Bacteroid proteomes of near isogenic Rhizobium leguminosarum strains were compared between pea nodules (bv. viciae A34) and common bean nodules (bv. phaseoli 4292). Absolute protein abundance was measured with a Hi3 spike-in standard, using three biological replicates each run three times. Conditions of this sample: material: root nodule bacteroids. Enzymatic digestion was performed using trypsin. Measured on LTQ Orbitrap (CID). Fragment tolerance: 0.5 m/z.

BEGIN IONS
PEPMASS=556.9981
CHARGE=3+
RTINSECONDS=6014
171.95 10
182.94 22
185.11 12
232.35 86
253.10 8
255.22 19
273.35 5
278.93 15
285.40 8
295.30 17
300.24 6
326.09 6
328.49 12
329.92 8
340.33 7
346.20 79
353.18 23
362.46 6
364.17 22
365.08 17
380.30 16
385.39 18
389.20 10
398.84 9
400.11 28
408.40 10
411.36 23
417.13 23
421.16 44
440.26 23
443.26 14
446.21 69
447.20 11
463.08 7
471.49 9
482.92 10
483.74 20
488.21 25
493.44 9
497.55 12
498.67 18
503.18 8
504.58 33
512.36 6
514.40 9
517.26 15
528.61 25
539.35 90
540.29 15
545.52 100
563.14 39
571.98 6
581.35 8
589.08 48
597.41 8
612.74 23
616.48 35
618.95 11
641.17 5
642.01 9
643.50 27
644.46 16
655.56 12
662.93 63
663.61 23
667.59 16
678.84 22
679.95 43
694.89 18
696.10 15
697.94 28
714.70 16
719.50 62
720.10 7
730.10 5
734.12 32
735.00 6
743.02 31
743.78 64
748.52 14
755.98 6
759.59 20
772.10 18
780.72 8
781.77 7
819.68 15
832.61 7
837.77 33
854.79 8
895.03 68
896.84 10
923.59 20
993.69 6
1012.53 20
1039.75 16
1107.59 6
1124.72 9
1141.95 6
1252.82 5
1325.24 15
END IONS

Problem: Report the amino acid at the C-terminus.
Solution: R, that is, arginine.

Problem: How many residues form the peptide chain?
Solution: Residue count: 16.

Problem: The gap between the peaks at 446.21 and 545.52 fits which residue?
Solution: Delta = 99.31; match: valine (V) (residue mass 99.07).

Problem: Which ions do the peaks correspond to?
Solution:
- y2+, 232.35
- y4+, 446.21
- y5+, 545.52
- y5++, 273.35
- y8+, 832.61
- y8++, 417.13
- y11+, 1141.95
- y13++, 678.84
- y14++, 743.02
- b2+, 185.11
- b8+, 837.77
- b11+, 1124.72
- b11++, 563.14
- b12++, 612.74
- b13++, 662.93
- b14++, 719.50
- b8-H2O+, 819.68
- b10-H2O++, 504.58
- y4+ M+1, 447.20

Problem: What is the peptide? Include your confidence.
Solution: ALEITPLVGMVVTLGR
Confidence in the match: almost certain, 99%
Lower-ranked matches: none close

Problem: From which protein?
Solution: 2-dehydropantoate 2-reductase (DLJ82_0138, A0A2Z4Y9Z9, Rhizobium leguminosarum), residues 292 to 307; it is shared, with other genes numbering 2.

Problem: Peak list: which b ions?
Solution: b2, b8, b11, b12, b13 and b14.

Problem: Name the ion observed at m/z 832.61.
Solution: The ion y8+ accounts for m/z 832.61: the last 8 residues (GMVVTLGR), charge 1+.